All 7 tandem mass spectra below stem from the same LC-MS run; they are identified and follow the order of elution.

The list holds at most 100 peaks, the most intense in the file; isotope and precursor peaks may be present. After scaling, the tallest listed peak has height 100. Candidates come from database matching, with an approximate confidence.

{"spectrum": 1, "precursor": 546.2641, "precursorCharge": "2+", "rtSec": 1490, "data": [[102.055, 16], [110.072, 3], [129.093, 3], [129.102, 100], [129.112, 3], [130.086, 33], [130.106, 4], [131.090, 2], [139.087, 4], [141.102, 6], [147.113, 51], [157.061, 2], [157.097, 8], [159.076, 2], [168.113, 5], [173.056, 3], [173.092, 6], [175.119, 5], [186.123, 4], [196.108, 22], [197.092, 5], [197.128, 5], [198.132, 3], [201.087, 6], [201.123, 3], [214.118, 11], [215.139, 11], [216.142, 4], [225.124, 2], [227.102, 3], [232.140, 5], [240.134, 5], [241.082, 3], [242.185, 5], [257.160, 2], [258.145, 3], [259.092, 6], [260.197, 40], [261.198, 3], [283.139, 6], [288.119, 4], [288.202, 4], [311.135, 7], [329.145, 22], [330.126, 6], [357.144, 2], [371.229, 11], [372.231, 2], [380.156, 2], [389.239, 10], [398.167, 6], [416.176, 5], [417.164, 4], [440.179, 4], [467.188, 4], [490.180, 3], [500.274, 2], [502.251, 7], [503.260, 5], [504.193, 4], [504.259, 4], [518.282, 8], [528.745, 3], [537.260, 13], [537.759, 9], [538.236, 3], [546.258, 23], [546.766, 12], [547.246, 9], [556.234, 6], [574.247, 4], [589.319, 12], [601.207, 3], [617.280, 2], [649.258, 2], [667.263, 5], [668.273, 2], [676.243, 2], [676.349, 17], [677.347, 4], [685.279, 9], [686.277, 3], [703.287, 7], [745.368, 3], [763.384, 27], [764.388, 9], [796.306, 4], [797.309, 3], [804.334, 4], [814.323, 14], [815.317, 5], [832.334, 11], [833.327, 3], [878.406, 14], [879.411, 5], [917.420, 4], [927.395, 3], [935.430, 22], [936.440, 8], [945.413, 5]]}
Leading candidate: (+27.99)-KGDSSAEELK
Probability: 90%
Modified residues: formylation on the N-terminus | Explained intensity: 75% | Taxon: Homo sapiens | Order not shown by the fragments: none
Matched peaks:
m/z 102.055: Imm-E
m/z 129.102: a1
m/z 130.086: y1-NH3
m/z 130.106: a1 iso1
m/z 131.090: y1-NH3 iso1
m/z 147.113: y1
m/z 157.097: b1
m/z 159.076: internal SA
m/z 173.056: internal GD
m/z 173.092: internal AE-CO
m/z 186.123: a2
m/z 196.108: b2-H2O
m/z 197.092: b2-NH3
m/z 201.087: internal AE
m/z 214.118: b2
m/z 241.082: internal EE-H2O
m/z 242.185: y2-H2O
m/z 259.092: internal EE
m/z 260.197: y2
m/z 261.198: y2 iso1
m/z 288.119: internal SAE
m/z 311.135: b3-H2O
m/z 329.145: b3
m/z 371.229: y3-H2O
m/z 372.231: y3-H2O iso1
m/z 389.239: y3
m/z 398.167: b4-H2O
m/z 416.176: b4
m/z 417.164: internal SAEE
m/z 500.274: y4-H2O
m/z 518.282: y4
m/z 537.260: prec-H2O++
m/z 537.759: prec-H2O++ iso1
m/z 556.234: b6-H2O
m/z 574.247: b6
m/z 589.319: y5
m/z 676.349: y6
m/z 677.347: y6 iso1
m/z 685.279: b7-H2O
m/z 686.277: b7-H2O iso1
m/z 703.287: b7
m/z 745.368: y7-H2O
m/z 763.384: y7
m/z 764.388: y7 iso1
m/z 804.334: a8
m/z 814.323: b8-H2O
m/z 832.334: b8
m/z 878.406: y8
m/z 879.411: y8 iso1
m/z 917.420: y9-H2O
m/z 935.430: y9
m/z 936.440: y9 iso1
m/z 945.413: b9

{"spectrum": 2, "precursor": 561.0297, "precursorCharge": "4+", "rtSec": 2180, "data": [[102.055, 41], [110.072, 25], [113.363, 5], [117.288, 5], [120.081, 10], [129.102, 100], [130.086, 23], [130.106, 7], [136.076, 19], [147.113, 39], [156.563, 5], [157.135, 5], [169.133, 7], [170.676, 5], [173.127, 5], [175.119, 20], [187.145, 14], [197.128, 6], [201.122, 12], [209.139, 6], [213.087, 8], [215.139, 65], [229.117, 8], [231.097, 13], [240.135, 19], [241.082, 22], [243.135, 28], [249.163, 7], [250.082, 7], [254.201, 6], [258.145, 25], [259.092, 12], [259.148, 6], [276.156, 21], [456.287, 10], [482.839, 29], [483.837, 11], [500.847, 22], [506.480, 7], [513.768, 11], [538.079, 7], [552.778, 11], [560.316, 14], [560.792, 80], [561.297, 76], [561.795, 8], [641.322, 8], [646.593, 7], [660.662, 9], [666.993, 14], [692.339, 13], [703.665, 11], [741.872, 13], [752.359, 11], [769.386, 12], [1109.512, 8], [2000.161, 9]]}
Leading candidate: LEEEEKVVEEEKQEHVEK at M+1
Probability: 90%
Modified residues: none | Explained intensity: 44% | Taxon: Homo sapiens | Order not shown by the fragments: L1-E2, E3-K6, V8-E10, E11-K12, E14-V16
Matched peaks:
m/z 102.055: Imm-E
m/z 110.072: Imm-H
m/z 129.102: y1-H2O
m/z 130.086: y1-NH3
m/z 130.106: y1-H2O iso1
m/z 147.113: y1
m/z 215.139: a2
m/z 243.135: b2
m/z 258.145: y2-H2O
m/z 259.148: y2-H2O iso1
m/z 276.156: y2
m/z 513.768: y8++
m/z 641.322: y5
m/z 692.339: y11++
m/z 741.872: y12++
m/z 752.359: y6-NH3
m/z 769.386: y6

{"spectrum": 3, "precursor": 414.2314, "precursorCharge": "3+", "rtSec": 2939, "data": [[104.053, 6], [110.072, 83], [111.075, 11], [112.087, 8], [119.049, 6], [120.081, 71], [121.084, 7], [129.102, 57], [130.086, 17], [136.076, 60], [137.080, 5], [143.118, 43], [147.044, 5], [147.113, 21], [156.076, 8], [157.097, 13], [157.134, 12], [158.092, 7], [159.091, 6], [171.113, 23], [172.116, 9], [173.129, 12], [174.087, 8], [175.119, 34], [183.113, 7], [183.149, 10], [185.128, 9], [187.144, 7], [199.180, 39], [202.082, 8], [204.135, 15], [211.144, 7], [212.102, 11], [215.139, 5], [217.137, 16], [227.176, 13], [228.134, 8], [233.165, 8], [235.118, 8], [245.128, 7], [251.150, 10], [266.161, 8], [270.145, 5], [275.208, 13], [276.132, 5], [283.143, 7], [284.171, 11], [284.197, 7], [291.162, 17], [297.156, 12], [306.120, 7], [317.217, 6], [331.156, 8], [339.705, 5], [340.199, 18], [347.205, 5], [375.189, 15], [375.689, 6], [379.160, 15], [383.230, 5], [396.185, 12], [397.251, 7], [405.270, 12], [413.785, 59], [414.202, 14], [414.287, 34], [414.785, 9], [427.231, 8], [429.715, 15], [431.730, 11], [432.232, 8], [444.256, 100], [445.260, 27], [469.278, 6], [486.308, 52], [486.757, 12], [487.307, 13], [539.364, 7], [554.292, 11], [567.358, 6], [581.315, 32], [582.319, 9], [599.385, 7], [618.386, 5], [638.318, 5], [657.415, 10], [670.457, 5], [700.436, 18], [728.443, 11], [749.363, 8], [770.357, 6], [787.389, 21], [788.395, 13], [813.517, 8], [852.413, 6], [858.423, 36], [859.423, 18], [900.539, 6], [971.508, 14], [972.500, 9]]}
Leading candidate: VGILSW(+3.99)HPTAR
Probability: 90%
Modified residues: oxidation to kynurenine on W6 | Explained intensity: 33% | Taxon: Homo sapiens | Order not shown by the fragments: V1-G2, S5-W6, T9-A10
Matched peaks:
m/z 110.072: Imm-H
m/z 111.075: Imm-H iso1
m/z 112.087: Imm-R-NH3
m/z 129.102: a2
m/z 157.097: b2
m/z 158.092: y1-NH3
m/z 159.091: Imm-W
m/z 175.119: y1
m/z 270.145: internal PTA
m/z 284.197: internal GIL
m/z 291.162: y5++
m/z 347.205: y3
m/z 427.231: y4-NH3
m/z 429.715: y7++
m/z 444.256: y4
m/z 445.260: y4 iso1
m/z 581.315: y5
m/z 582.319: y5 iso1
m/z 858.423: y7
m/z 859.423: y7 iso1
m/z 971.508: y8

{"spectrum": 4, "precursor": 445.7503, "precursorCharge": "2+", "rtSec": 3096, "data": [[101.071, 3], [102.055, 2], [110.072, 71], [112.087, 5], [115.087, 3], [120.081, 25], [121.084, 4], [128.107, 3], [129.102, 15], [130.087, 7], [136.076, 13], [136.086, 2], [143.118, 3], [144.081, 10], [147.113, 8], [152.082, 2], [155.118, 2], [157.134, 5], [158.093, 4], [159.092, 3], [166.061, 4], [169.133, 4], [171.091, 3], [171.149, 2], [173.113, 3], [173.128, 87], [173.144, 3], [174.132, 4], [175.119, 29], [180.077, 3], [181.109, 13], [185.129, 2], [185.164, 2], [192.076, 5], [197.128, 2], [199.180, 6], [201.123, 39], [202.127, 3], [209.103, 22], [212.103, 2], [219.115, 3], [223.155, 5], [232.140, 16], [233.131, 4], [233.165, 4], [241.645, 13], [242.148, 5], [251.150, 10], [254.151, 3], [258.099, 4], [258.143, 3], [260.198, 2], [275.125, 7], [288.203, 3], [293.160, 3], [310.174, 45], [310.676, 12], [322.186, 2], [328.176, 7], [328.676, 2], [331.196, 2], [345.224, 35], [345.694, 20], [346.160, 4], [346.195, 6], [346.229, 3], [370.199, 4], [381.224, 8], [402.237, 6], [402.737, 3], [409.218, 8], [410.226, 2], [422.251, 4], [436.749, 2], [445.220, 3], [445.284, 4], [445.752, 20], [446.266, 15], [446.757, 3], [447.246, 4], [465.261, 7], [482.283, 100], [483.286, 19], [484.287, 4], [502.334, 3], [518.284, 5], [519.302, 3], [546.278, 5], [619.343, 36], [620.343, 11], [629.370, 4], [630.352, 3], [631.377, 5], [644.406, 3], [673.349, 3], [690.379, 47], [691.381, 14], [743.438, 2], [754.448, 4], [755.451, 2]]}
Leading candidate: SLAHHLGR
Probability: 99%
Modified residues: none | Explained intensity: 75% | Taxon: Homo sapiens | Order not shown by the fragments: none
Matched peaks:
m/z 110.072: Imm-H
m/z 112.087: Imm-R-NH3
m/z 157.134: internal LA-CO
m/z 158.093: y1-NH3
m/z 173.128: a2
m/z 174.132: a2 iso1
m/z 175.119: y1
m/z 181.109: internal AH-CO
m/z 185.129: internal LA
m/z 201.123: b2
m/z 202.127: b2 iso1
m/z 209.103: internal AH
m/z 223.155: internal HL-CO
m/z 232.140: y2
m/z 233.131: y4-NH3++
m/z 241.645: y4++
m/z 242.148: y4++ iso1
m/z 251.150: internal HL
m/z 254.151: b3-H2O
m/z 275.125: internal HH
m/z 310.174: y5++
m/z 310.676: y5++ iso1
m/z 322.186: internal LAH
m/z 345.224: y3
m/z 345.694: y6++
m/z 346.160: internal AHH
m/z 346.195: y6++ iso1
m/z 381.224: a4
m/z 402.237: y7++
m/z 402.737: y7++ iso1
m/z 409.218: b4
m/z 436.749: prec-H2O++
m/z 445.752: prec++
m/z 465.261: y4-NH3
m/z 482.283: y4
m/z 483.286: y4 iso1
m/z 484.287: y4 iso2
m/z 518.284: a5
m/z 546.278: b5
m/z 619.343: y5
m/z 620.343: y5 iso1
m/z 673.349: y6-NH3
m/z 690.379: y6
m/z 691.381: y6 iso1

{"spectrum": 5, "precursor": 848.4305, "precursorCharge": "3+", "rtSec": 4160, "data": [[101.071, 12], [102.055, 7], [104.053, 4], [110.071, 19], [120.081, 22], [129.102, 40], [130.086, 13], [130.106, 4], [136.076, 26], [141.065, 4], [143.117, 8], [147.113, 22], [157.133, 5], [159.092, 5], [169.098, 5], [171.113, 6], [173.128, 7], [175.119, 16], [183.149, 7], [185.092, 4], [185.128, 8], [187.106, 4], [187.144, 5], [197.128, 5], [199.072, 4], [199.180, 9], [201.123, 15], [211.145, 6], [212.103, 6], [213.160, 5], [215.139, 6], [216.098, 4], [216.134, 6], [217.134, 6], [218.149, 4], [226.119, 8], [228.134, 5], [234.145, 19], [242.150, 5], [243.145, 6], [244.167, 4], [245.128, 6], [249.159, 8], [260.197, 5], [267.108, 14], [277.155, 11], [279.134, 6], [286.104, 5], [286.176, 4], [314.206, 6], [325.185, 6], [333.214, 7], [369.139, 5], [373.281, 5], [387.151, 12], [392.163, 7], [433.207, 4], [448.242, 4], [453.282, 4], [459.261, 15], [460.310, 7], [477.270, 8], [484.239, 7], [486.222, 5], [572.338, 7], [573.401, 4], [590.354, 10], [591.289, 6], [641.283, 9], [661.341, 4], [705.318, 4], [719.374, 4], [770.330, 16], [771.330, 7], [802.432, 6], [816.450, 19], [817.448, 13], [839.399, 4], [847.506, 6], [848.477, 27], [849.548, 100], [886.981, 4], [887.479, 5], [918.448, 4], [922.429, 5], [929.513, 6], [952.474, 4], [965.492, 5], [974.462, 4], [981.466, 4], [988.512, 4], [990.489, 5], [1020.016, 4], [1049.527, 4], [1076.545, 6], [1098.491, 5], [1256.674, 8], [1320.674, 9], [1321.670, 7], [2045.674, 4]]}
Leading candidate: DSTTVHEPINKPFM(+15.99)LPSLADVSK at M+1
Probability: 95%
Modified residues: oxidation on M14 | Explained intensity: 36% | Taxon: Homo sapiens | Order not shown by the fragments: D1-V5, P8-K11, P12-F13, P16-A19
Matched peaks:
m/z 102.055: Imm-E
m/z 104.053: Imm-M
m/z 110.071: Imm-H
m/z 120.081: Imm-F
m/z 129.102: y1-H2O
m/z 130.086: y1-NH3
m/z 130.106: y1-H2O iso1
m/z 147.113: y1
m/z 216.134: y2-H2O
m/z 234.145: y2
m/z 286.104: b3-H2O
m/z 325.185: internal PIN
m/z 333.214: y3
m/z 387.151: b4-H2O
m/z 392.163: internal PFM(+15.99)
m/z 448.242: y4
m/z 453.282: internal PINK
m/z 484.239: internal PSLAD
m/z 486.222: b5-H2O
m/z 641.283: b6
m/z 770.330: b7
m/z 771.330: b7 iso1
m/z 816.450: y8
m/z 817.448: y8 iso1
m/z 886.981: y16++
m/z 887.479: y16++ iso1
m/z 929.513: y9
m/z 1020.016: y18++
m/z 1076.545: y10
m/z 1320.674: y12
m/z 1321.670: y12 iso1

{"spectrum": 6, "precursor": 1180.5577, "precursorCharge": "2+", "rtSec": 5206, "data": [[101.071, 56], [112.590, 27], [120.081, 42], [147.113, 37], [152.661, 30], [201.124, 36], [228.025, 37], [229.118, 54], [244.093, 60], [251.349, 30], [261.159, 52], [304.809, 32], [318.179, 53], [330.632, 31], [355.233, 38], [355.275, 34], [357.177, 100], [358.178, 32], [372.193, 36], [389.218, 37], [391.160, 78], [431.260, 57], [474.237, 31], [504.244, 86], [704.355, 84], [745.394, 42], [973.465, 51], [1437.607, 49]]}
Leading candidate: IDQFLQLADYDWM(+15.99)TGDLGNK at M+1
Probability: 90%
Modified residues: oxidation on M13 | Explained intensity: 71% | Taxon: Homo sapiens | Order not shown by the fragments: I1-D2, L5-Q6, L7-M13, T14-D16
Matched peaks:
m/z 101.071: Imm-Q
m/z 120.081: Imm-F
m/z 147.113: y1
m/z 201.124: a2
m/z 229.118: b2
m/z 244.093: internal DQ
m/z 261.159: y2
m/z 318.179: y3
m/z 355.233: internal LQL
m/z 357.177: b3
m/z 358.178: b3 iso1
m/z 389.218: internal QFL
m/z 391.160: internal DQF
m/z 431.260: y4
m/z 504.244: b4
m/z 704.355: y7
m/z 745.394: b6

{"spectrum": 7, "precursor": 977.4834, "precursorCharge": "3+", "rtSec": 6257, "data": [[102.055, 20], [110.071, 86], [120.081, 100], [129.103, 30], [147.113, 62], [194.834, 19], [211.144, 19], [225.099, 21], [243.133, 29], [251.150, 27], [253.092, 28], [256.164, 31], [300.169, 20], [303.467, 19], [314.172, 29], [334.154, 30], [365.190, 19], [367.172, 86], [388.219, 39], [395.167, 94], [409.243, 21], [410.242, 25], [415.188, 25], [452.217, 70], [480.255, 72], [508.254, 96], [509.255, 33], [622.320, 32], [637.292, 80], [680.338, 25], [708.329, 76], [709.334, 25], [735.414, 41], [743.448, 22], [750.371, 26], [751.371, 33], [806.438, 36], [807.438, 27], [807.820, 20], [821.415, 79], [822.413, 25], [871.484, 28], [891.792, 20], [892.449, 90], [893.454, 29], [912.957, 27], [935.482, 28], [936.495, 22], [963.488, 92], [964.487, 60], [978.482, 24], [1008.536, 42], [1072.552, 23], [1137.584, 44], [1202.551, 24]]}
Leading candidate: AADHLEALAAIEDFFLEHEALGISM(+15.99)AK at M+2
Probability: 99%
Modified residues: oxidation on M25 | Explained intensity: 81% | Taxon: Homo sapiens | Order not shown by the fragments: A1-H4, I11-E17, G22-I23, M25-A26
Matched peaks:
m/z 102.055: Imm-E
m/z 110.071: Imm-H
m/z 120.081: Imm-F
m/z 129.103: y1-H2O
m/z 147.113: y1
m/z 225.099: internal DH-CO
m/z 243.133: internal LE
m/z 251.150: internal HL
m/z 253.092: internal DH
m/z 256.164: internal ALA
m/z 314.172: internal LEA
m/z 365.190: y3
m/z 367.172: a4
m/z 388.219: y4-CH4SO
m/z 395.167: b4
m/z 452.217: y4
m/z 480.255: a5
m/z 508.254: b5
m/z 509.255: b5 iso1
m/z 622.320: y6
m/z 637.292: b6
m/z 680.338: a7
m/z 708.329: b7
m/z 709.334: b7 iso1
m/z 735.414: y7
m/z 806.438: y8
m/z 807.438: y8 iso1
m/z 821.415: b8
m/z 822.413: b8 iso1
m/z 871.484: y9-CH4SO
m/z 892.449: b9
m/z 893.454: b9 iso1
m/z 935.482: y9
m/z 963.488: b10
m/z 964.487: b10 iso1
m/z 1072.552: y10
m/z 1137.584: y21-H2O++

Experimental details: This one is from Homo sapiens. Recorded for this sample: strain: VCaP; material: prostate cancer cell line. The digestion used trypsin. MS instrument: Q Exactive Plus | fragmentation: HCD.